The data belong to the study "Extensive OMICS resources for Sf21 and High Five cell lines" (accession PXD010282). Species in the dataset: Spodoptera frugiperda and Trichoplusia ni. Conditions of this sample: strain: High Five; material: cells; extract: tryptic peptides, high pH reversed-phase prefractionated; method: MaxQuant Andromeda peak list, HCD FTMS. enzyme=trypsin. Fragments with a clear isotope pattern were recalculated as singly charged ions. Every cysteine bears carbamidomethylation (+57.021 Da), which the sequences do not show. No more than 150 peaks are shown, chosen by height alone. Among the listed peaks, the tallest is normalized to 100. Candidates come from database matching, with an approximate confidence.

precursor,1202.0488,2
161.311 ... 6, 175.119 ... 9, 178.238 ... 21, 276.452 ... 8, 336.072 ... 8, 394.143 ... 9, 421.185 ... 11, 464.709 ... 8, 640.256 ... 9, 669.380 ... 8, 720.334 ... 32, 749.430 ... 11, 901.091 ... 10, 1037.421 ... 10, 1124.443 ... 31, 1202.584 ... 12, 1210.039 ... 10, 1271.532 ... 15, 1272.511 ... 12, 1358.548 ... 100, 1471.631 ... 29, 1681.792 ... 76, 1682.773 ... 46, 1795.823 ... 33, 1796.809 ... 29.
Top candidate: FMDTINPLLSFSSDDIADMDR [99%]
Modifications: none | Chemical formula: C103H159N25O37S2 | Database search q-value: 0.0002 | Precursor neutral mass: 2402.083 Da | Order not shown by the fragments: F1-D3, T4-I5, P7-L8, S13-D15, I16-D18, M19-D20
Labelled peaks: 175.119 [y(1)] | 394.143 [b(3)] | 421.185 [y(3)] | 720.334 [y(6)] | 1037.421 [y(9)] | 1124.443 [y(10)] | 1271.532 [y(11)] | 1358.548 [y(12)] | 1471.631 [y(13)] | 1681.792 [y(15)] | 1795.823 [y(16)]